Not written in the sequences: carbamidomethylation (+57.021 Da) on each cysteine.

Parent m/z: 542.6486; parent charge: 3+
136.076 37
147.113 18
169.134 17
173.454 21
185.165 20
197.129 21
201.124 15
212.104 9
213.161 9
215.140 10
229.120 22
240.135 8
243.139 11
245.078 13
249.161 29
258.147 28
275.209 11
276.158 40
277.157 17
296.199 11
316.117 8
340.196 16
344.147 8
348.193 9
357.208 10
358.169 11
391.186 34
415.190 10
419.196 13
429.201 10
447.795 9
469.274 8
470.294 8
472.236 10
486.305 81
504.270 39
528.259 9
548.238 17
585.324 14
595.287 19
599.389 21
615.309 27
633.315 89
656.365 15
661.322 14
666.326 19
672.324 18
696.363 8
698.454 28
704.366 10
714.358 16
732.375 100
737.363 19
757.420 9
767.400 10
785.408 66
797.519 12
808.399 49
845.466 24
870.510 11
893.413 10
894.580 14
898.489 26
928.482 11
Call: (fo)-FKDEIAPVVIPNKK 85%
Mods: formylation on the N-terminus
Calculated monoisotopic mass: 1624.9188 Da
Precursor error: +3.1 ppm
Intensity explained: 21%
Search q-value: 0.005
Protein match: Acetyl-CoA C-acetyltransferase (atoB, D5RE94)
Residues: 196-209
Organism: Fusobacterium nucleatum
Neutral mass: 1624.924 Da
Identified fragments: y1+ 147.113 | y2+ 275.209 | PVV internal 296.199 | b6-NH3++ 358.169 | b3+ 419.196 | DEIA internal 429.201 | y8++ 447.795 | y4-NH3+ 469.274 | y4+ 486.305 | b4+ 548.238 | y5+ 599.389 | b5+ 661.322 | y6+ 698.454 | y8+ 894.580 | b8+ 928.482

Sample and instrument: The specimen is from Fusobacterium nucleatum subsp. nucleatum ATCC 23726. The sample: strain: ATCC 23726. Proteins were subjected to digestion with trypsin. The instrument in this experiment was Orbitrap Fusion; ions were fragmented by HCD.